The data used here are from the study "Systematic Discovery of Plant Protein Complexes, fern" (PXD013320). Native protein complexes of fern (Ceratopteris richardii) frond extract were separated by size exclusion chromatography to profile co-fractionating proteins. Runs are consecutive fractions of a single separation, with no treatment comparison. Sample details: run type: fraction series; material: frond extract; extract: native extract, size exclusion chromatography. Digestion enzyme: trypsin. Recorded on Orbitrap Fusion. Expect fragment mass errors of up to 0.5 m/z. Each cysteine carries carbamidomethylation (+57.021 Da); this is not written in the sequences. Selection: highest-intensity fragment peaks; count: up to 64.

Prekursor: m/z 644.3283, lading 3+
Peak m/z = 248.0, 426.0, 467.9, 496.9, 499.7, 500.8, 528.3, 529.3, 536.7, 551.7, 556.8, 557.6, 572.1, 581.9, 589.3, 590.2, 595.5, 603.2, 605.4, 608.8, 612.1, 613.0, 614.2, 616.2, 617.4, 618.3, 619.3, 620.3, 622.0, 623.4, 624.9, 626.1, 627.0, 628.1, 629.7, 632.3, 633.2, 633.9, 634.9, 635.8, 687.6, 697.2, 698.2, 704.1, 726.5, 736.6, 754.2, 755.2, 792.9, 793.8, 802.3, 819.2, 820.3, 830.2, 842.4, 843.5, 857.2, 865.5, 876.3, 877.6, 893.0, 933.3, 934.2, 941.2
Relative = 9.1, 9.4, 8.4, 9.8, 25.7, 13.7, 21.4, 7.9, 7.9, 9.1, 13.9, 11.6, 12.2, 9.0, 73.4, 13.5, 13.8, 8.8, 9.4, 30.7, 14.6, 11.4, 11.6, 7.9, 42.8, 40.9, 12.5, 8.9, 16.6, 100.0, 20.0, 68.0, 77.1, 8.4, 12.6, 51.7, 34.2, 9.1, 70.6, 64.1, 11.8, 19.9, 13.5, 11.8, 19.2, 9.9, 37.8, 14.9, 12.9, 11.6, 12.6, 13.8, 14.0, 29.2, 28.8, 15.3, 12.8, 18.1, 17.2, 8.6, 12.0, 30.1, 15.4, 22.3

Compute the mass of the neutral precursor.
It comes to 1929.963 Da, via (m/z − 1.00728) × 3.

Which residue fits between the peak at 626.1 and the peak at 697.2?
The two peaks differ by 71.1; this matches alanine (A), residue mass 71.0.

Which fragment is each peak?
- 248.0: y2 +TK
- 876.3: y8
- 933.3: y9 +G
- 589.3: y11++ +PM(ox)
- 617.4: y12++ +G
- 626.1: b6
- 697.2: b7 +A
- 754.2: b8 +G
- 426.0: b9++ +P
- 499.7: b10++ +M(ox)
- 528.3: b11++ +G
- 556.8: b12++ +G
- 614.2: b13++ +D
- 687.6: b14++ +F
- 736.6: b15++ +P
- 792.9: b16++ +L
- 842.4: b17++ +V
- 893.0: b18++ +T
- 755.2: b8 isotope
- 934.2: y9 isotope

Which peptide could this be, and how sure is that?
1. RPSVGEAGPM(ox)GGDFPLVTK (99%)

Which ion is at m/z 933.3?
m/z 933.3 represents y9, namely the last 9 residues (GGDFPLVTK), charge 1+.

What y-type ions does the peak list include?
y2, y8, y9, y11 and y12.

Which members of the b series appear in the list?
b6, b7, b8, b9, b10, b11, b12, b13, b14, b15, b16, b17 and b18.